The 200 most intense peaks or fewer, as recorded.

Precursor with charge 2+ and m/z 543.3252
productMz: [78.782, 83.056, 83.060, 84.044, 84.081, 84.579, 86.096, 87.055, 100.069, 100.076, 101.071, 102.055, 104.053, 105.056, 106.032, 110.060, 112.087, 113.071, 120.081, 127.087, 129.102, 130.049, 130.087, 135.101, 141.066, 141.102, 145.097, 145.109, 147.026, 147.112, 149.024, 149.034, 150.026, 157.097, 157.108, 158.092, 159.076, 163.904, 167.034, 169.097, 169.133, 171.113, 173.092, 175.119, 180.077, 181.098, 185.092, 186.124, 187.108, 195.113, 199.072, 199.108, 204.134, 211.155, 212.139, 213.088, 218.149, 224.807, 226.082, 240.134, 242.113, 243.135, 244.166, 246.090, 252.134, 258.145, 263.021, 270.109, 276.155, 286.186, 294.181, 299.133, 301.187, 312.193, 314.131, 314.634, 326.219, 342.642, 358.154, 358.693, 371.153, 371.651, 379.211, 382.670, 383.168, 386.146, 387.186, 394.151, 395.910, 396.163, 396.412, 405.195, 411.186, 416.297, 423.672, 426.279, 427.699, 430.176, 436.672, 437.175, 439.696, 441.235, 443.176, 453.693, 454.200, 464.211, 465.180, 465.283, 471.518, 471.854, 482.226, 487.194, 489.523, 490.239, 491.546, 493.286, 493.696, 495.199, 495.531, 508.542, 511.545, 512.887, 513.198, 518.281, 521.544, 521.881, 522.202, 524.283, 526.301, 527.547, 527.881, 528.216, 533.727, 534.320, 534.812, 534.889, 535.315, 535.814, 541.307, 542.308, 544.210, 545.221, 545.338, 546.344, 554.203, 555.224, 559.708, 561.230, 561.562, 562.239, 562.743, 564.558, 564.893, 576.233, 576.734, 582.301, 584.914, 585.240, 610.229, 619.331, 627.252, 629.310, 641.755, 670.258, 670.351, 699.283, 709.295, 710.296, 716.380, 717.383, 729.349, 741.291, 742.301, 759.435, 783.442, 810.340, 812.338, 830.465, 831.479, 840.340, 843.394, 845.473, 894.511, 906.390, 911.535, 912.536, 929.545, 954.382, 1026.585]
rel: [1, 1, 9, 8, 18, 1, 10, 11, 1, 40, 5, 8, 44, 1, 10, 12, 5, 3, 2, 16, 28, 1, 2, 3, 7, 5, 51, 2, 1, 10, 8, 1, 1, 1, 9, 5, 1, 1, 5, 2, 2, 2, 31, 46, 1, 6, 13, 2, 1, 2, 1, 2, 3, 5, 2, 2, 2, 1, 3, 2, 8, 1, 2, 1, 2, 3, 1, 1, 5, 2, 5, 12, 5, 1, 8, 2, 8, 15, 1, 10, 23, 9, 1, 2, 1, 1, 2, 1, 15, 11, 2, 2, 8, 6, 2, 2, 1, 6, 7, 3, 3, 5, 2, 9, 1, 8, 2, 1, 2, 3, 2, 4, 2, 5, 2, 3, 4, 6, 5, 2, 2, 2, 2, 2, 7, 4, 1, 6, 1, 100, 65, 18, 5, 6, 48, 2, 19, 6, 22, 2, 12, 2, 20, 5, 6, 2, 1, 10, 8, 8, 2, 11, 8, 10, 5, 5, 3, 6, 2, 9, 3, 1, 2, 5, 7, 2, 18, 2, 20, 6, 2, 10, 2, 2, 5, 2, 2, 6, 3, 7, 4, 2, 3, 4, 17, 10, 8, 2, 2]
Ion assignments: 175.12 = y1 +R; 416.30 = y3 +LK; 545.34 = y4 +E; 759.44 = y6 +VD; 830.47 = y7 +A; 929.55 = y8 +V; 426.28 = b4; 541.31 = b5 +D; 670.35 = b6 +E; 783.44 = b7 +L; 911.54 = b8 +K; 157.11 = y1-H2O; 158.09 = y1-NH3; 286.19 = y2-NH3; 524.28 = b5-NH3; 894.51 = b8-NH3; 534.32 = precursor-H2O^2; 534.81 = precursor-NH3^2; 84.04 = imm. E-H2O; 84.08 = imm. K-NH3; 86.10 = imm. L/I; 102.06 = imm. E; 112.09 = imm. R-NH3; 535.32 = precursor-NH3^2+i; 535.81 = precursor-NH3^2+2i; 542.31 = b5+i; 546.34 = y4+i; 912.54 = b8+i
Likeliest peptide: RVAVDELKR
Probability: 0.99
Modified residues: none
Molecular formula: C46H84N16O14
Calculated monoisotopic mass: 1084.6353 Da
Intensity explained: 23%
Neutral mass: 1084.636 Da
Stretches of unproven order: none

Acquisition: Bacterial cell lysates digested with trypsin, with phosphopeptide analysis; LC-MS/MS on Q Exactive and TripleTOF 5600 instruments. Conditions of this sample: organism: Helicobacter pylori. Digestion of the proteins employed trypsin.